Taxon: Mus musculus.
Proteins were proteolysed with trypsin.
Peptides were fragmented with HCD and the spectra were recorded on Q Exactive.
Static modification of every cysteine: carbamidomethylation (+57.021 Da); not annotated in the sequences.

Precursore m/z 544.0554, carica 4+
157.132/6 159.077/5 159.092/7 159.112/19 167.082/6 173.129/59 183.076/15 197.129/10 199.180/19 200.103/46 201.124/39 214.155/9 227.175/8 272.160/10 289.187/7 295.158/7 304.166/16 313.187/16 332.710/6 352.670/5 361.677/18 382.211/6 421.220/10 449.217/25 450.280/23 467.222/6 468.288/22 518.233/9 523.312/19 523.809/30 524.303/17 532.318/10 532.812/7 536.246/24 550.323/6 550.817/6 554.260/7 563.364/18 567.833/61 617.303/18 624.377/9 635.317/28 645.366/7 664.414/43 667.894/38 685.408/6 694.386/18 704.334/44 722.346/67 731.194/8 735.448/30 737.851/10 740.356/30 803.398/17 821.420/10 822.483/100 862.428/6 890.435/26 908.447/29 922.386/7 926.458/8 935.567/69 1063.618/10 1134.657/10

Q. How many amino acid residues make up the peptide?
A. It contains 20 residues.

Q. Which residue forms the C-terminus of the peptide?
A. Lysine, symbol K.

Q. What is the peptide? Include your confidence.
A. ETVHSVSVSLAQLSATIFRK
Confidence in the match: 0.99
Next best: -

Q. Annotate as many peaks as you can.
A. 450.280 y3 | 563.364 y4 | 664.414 y5 | 332.710 y5++ | 735.448 y6 | 822.483 y7 | 935.567 y8 | 468.288 y8++ | 1063.618 y9 | 532.318 y9++ | 1134.657 y10 | 567.833 y10++ | 624.377 y11++ | 667.894 y12++ | 467.222 b4 | 554.260 b5 | 740.356 b7 | 926.458 b9 | 523.312 y9-H2O++ | 523.809 y9-NH3++ | 449.217 b4-H2O | 536.246 b5-H2O | 635.317 b6-H2O | 722.346 b7-H2O | 361.677 b7-H2O++ | 821.420 b8-H2O | 908.447 b9-H2O | 159.077 int. SA | 173.129 int. TV-CO | 200.103 int. AQ | 201.124 int. TV | 272.160 int. SLA | 313.187 int. LAQ

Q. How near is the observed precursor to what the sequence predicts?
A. Using the theoretical m/z of 544.0548, one obtains an error of +1.0 ppm.

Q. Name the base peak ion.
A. Peak m/z 822.483 -> y7: the last 7 residues (SATIFRK), charge 1+.